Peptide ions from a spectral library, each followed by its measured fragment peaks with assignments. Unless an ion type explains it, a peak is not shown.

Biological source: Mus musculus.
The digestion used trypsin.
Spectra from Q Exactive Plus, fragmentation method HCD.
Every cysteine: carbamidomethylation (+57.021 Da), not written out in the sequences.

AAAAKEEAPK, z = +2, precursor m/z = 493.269
(70.0659,319) "Imm-P"
(84.0816,862) "Imm-K-NH3"
(101.1074,65) "Imm-K"
(102.0555,77) "Imm-E"
(115.0872,407) "a2+"
(129.1027,1000) "y1-H2O+"
(130.0866,244) "y1-NH3+"
(143.0817,473) "b2+"
(147.1132,381) "y1+"
(214.1185,299) "b3+"
(226.1567,81) "y2-H2O+"
(244.1661,412) "y2+"
(315.2056,53) "y3+"
(458.2267,69) "int AKEE"
(573.2865,248) "y5+"
(701.3823,125) "y6+"
(772.4177,107) "y7+"
(843.4536,237) "y8+"
Est. probability: 0.99

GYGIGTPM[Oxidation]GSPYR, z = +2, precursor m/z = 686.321
(136.0753,1000) "Imm-Y"
(158.0922,61) "y1-NH3+"
(175.1190,278) "y1+"
(193.0970,386) "a2+"
(221.0915,325) "b2+"
(278.1134,741) "b3+"
(329.1820,41) "int GIGT"
(412.1872,87) "y7++"
(435.2324,174) "y3+"
(522.2713,58) "y4+"
(531.2537,132) "b6-H2O+"
(579.2895,82) "y5+"
(726.3179,45) "y6+"
(759.3761,725) "y7-CH4SO+"
(823.3709,778) "y7+"
(860.4240,65) "y8-CH4SO+"
(917.4456,695) "y9-CH4SO+"
(924.4210,64) "y8+"
(963.4258,191) "y9-H2O+"
(981.4432,802) "y9+"
(1151.5376,51) "y11+"
Est. probability: 0.99

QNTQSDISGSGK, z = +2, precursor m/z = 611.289
(101.0714,189) "a1+"
(129.1022,311) "y1-H2O+"
(147.1134,123) "y1+"
(204.1344,396) "y2+"
(225.0976,335) "b2-H2O+"
(226.0818,327) "b2-NH3+"
(243.1085,273) "b2+"
(291.1646,265) "y3+"
(326.1451,300) "b3-H2O+"
(327.1301,440) "b3-NH3+"
(348.1883,386) "y4+"
(435.2206,1000) "y5+"
(548.3036,542) "y6+"
(602.2854,158) "parent-H2O++"
(656.2640,172) "b6-H2O+"
(657.2494,95) "b6-NH3+"
(663.3253,355) "y7+"
(750.3624,930) "y8+"
(861.3961,305) "y9-NH3+"
(878.4244,124) "y9+"
(979.4634,327) "y10+"
Est. probability: 0.99

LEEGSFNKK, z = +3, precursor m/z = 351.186
(74.0606,26) "y1++"
(84.0450,160) "Imm-E-H2O"
(84.0813,315) "Imm-K-NH3"
(86.0970,1000) "Imm-L/I"
(87.0559,11) "Imm-N"
(101.1077,27) "Imm-K"
(102.0554,128) "Imm-E"
(120.0810,194) "Imm-F"
(129.1024,271) "y1-H2O+"
(130.0863,109) "y1-NH3+"
(147.1128,165) "y1+"
(215.1388,138) "a2+"
(243.1331,31) "b2+"
(275.2082,38) "y2+"
(312.1786,13) "y5++"
(340.6916,12) "y6++"
(372.2246,31) "y3-NH3+"
(389.2501,82) "y3+"
(396.2046,38) "y7-H2O++"
(405.2103,24) "y7++"
(460.7268,47) "y8-H2O++"
(536.3185,40) "y4+"
(623.3514,23) "y5+"
(680.3719,83) "y6+"
Est. probability: 0.99